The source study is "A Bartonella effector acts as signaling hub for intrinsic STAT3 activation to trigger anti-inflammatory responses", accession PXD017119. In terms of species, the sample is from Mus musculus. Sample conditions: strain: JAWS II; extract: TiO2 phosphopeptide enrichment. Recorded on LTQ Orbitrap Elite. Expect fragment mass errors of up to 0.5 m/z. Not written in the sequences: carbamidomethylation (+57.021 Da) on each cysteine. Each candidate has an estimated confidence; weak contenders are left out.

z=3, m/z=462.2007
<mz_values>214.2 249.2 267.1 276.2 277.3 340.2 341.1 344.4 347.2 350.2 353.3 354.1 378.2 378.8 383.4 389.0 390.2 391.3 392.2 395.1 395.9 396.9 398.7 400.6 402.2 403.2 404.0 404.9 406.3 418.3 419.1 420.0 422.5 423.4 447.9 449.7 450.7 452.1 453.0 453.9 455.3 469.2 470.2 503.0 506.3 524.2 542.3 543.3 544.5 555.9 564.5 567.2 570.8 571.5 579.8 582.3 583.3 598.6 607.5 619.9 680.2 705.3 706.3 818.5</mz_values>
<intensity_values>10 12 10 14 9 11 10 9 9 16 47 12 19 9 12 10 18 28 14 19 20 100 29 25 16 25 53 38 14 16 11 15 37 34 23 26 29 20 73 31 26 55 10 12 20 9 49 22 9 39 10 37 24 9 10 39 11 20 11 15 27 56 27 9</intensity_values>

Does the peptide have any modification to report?
Modified: yes (phosphorylation on S3).

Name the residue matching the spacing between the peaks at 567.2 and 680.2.
The spacing comes out at 113.0. That corresponds to leucine or isoleucine (L/I), residue mass 113.1.

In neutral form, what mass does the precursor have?
From (m/z − 1.00728) × 3 we get 1383.580 Da.

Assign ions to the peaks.
276.2	y2
542.3	y4
705.3	y5
818.5	y6
503.0	y8++
214.2	b2
567.2	b5
680.2	b6
422.5	b7++
619.9	b10++
340.2	b4-H3PO4
469.2	b5-H3PO4
582.3	b6-H3PO4
506.3	b9-H3PO4++
570.8	b10-H3PO4++
353.3	y5++ or a3
470.2	b5-H3PO4 iso1
543.3	y4 iso1
583.3	b6-H3PO4 iso1
706.3	y5 iso1

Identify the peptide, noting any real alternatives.
RGS(+79.97)GELYEHEK, 0.99

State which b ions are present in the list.
b2, b5, b6, b7 and b10.